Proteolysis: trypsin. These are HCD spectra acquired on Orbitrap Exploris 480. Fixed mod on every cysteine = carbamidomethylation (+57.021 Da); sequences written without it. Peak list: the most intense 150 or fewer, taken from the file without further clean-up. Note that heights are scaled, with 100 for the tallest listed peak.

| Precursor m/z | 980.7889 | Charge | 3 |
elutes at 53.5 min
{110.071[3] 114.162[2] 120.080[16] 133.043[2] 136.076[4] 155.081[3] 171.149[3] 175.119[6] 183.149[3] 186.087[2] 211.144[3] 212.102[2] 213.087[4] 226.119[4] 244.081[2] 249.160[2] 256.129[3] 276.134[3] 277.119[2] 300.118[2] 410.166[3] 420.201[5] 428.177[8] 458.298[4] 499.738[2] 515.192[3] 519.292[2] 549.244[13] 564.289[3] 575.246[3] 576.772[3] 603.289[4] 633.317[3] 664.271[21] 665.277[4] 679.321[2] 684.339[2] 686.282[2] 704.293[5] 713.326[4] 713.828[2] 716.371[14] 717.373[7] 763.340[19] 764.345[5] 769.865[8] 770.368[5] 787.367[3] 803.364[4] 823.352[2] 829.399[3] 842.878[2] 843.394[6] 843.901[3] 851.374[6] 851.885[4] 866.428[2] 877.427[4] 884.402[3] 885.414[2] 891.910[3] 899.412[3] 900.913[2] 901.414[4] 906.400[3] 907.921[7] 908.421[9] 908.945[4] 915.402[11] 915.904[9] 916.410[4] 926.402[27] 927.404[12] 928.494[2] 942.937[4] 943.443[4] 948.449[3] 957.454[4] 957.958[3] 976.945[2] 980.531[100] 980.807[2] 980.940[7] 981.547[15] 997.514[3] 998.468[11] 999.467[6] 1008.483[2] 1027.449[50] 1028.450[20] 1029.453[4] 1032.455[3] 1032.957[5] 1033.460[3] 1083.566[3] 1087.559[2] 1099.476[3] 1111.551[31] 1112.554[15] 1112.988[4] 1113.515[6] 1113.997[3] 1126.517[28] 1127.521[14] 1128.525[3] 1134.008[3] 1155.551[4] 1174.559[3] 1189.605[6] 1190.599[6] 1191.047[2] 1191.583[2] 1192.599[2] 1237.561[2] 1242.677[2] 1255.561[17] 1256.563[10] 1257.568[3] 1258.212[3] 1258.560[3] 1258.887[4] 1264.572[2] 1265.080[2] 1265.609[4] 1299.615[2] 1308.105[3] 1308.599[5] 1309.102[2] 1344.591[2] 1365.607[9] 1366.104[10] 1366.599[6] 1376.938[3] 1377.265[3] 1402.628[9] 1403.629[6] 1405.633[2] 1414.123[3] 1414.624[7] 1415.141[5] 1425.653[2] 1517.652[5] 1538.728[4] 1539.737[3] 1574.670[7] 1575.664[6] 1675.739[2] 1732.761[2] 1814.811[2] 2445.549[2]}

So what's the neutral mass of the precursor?
2939.345 Da, where the mass equals 3 times (m/z − 1.00728).

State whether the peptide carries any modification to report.
No.

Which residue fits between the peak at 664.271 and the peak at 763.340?
The residue mass of valine (V) is 99.068, which matches the gap of 99.069.

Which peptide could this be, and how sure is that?
LPDSFRPPSNPGTGDFEVTYVDENMR, probability 0.99

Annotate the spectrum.
1027.449 y8, 1111.551 b10, 1126.517 y9, 926.402 y7, 664.271 y5, 1028.450 y8 isotope, 763.340 y6, 1255.561 y10, 120.080 Imm-F, 1112.554 b10 isotope, 1127.521 y9 isotope, 716.371 b6, 549.244 y4, 927.404 y7 isotope, 915.402 y16^2, 1366.104 y24^2 isotope, 1256.563 y10 isotope, 915.904 y16^2 isotope, 1402.628 y11, 1365.607 y24^2, 908.421 b17^2 isotope, 428.177 internal PGTGD, 769.865 b15^2, 1414.624 y25^2 isotope, 1574.670 y13, 717.373 b6 isotope, 907.921 b17^2, 1190.599 b11-H2O, 1366.599 y24^2 2nd isotope, 1403.629 y11 isotope, 1575.664 y13 isotope, 175.119 y1, 843.394 b16^2, 770.368 b15^2 isotope, 420.201 y3, 764.345 y6 isotope, 1308.599 y23^2 isotope, 1517.652 y12, 1029.453 y8 2nd isotope, 603.289 internal PDSFR, 665.277 y5 isotope, 1538.728 b15, 916.410 y16^2 2nd isotope, 213.087 internal PD, 136.076 Imm-Y, 1112.988 y20^2, 957.454 b18^2, 1308.105 y23^2, 1128.525 y9 2nd isotope, 906.400 y16-H2O^2, 633.317 b12^2, 183.149 a2, 211.144 b2, 997.514 b9, 899.412 b17-NH3^2, 155.081 internal PG, 575.246 internal PGTGDF, 1414.123 y25^2, 948.449 b18-H2O^2, 1257.568 y10 2nd isotope, 256.129 internal PGT, 1539.737 b15 isotope, 957.958 b18^2 isotope, 843.901 b16^2 isotope, 277.119 internal FE, 1264.572 y22^2, 1191.583 b11-NH3, 300.118 internal PDS, 1265.080 y22^2 isotope, 1309.102 y23^2 2nd isotope, 1191.047 y21^2, 212.102 internal NP

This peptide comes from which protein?
(rape) hypothetical protein (DARMORV10_A07P09040.1, A0A816YG66, Brassica napus), residues 237 to 262.

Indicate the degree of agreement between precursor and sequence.
The calculated value is m/z 980.7871, and the resulting error is +1.8 ppm.